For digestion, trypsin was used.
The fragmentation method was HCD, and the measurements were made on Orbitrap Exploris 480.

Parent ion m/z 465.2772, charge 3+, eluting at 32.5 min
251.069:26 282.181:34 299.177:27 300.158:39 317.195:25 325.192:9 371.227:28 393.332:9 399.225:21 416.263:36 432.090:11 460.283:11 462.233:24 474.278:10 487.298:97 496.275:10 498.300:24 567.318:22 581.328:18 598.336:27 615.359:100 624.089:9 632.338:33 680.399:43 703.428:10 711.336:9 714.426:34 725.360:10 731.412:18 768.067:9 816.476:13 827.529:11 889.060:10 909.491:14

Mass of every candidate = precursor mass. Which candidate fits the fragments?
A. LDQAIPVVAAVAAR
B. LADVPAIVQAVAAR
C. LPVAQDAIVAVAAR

Chosen: B (LADVPAIVQAVAAR). Looking at matched b and y ions, we get 3 for A, 11 for B and 3 for C.

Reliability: very strong, 99%
Peak labels: int. PAI 282.181; b3 300.158; y3 317.195; a4 371.227; b4 399.225; y4 416.263; y5 487.298; b5 496.275; y10^2 498.300; b6 567.318; y6-17 598.336; y6 615.359; b7 680.399; y7 714.426